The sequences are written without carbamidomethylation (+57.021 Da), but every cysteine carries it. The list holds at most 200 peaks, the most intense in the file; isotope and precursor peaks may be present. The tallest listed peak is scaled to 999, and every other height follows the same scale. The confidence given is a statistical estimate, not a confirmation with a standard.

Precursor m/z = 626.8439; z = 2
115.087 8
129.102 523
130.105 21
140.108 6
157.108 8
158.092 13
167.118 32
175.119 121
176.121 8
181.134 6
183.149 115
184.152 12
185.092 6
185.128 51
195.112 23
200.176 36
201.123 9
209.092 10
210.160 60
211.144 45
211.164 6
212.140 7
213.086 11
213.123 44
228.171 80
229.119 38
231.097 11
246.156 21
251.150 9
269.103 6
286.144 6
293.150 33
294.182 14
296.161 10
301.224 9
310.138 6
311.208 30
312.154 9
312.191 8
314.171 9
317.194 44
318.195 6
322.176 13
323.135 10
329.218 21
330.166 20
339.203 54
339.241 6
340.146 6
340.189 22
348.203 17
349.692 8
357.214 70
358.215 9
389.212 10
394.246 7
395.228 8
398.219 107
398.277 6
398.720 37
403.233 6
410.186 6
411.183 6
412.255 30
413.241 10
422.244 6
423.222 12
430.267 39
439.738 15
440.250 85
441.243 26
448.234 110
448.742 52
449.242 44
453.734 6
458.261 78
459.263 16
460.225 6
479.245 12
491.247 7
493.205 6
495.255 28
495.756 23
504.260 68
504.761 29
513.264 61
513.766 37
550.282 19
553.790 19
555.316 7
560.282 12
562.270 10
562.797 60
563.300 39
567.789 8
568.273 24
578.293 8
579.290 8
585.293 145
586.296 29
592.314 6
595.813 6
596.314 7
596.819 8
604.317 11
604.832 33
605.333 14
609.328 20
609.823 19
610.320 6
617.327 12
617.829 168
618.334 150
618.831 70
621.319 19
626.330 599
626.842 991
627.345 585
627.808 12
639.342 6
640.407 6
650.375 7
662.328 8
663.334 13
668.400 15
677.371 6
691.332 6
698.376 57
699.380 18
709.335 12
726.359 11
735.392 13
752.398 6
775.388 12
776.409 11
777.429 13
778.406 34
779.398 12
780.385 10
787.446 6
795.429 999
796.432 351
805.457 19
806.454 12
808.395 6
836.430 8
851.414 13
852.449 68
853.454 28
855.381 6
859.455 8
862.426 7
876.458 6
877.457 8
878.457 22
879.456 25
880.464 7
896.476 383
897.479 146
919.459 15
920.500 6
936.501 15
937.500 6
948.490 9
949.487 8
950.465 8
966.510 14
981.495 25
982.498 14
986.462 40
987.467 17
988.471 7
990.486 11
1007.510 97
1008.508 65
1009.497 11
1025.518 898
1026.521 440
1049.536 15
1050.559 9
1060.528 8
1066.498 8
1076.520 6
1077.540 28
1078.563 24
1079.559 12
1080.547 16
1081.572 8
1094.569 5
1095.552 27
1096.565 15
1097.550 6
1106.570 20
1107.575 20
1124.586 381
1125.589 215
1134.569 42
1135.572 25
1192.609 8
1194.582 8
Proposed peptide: KVETPLHMAAR (0.99)
Explained intensity: 71% | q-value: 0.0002 | From protein: Ankyrin-1 (ANK1, P16157) | Location: 436-446 | Residues whose order the peaks leave open: none
Ions assigned: 175.119 y1 | 246.156 y2 | 317.194 y3 | 448.234 y4 | 585.293 y5 | 293.150 y5 2+ | 698.376 y6 | 349.692 y6 2+ | 795.429 y7 | 398.219 y7 2+ | 896.476 y8 | 448.742 y8 2+ | 1025.518 y9 | 513.264 y9 2+ | 1124.586 y10 | 562.797 y10 2+ | 228.171 b2 | 357.214 b3 | 458.261 b4 | 555.316 b5 | 668.400 b6 | 805.457 b7 | 403.233 b7 2+ | 936.501 b8 | 1078.563 b10 | 157.108 y1-H2O | 158.092 y1-NH3 | 778.406 y7-NH3 | 879.456 y8-NH3 | 439.738 y8-H2O 2+ | 1007.510 y9-H2O | 504.260 y9-H2O 2+ | 1106.570 y10-H2O | 553.790 y10-H2O 2+ | 210.160 b2-H2O | 211.144 b2-NH3 | 339.203 b3-H2O | 340.189 b3-NH3 | 440.250 b4-H2O | 787.446 b7-H2O | 200.176 a2 | 329.218 a3 | 430.267 a4 | 640.407 a6 | 626.842 precursor 2+ | 201.123 int VE-CO | 213.086 int ET-H2O | 229.119 int VE | 231.097 int ET | 251.150 int LH | 294.182 int TPL-H2O | 312.154 int VET-H2O | 312.191 int TPL | 330.166 int VET | 340.146 int HMA | 348.203 int PLH | 411.183 int HMAA | 479.245 int PLHM | 550.282 int PLHMA | 621.319 int PLHMAA | 176.121 y1 isotope | 211.164 b2-H2O isotope | 318.195 y3 isotope | 358.215 b3 isotope | 398.720 y7 2+ isotope | 449.242 y8 2+ isotope | 459.263 b4 isotope | 504.761 y9-H2O 2+ isotope | 513.766 y9 2+ isotope | 563.300 y10 2+ isotope | 586.296 y5 isotope | 627.345 precursor 2+ isotope | 699.380 y6 isotope | 796.432 y7 isotope | 806.454 b7 isotope | 880.464 y8-NH3 isotope | 897.479 y8 isotope | 937.500 b8 isotope | 1008.508 y9-H2O isotope | 1026.521 y9 isotope | 1079.559 b10 isotope | 1107.575 y10-H2O isotope | 1125.589 y10 isotope

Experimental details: Source organism: Homo sapiens. Recorded for this sample: material: retinal pigment epithelium, organelle-enriched fraction; clinical group: early AMD (Minnesota Grading System stage 2). Cleavage enzyme: trypsin. Run on Orbitrap Fusion Lumos.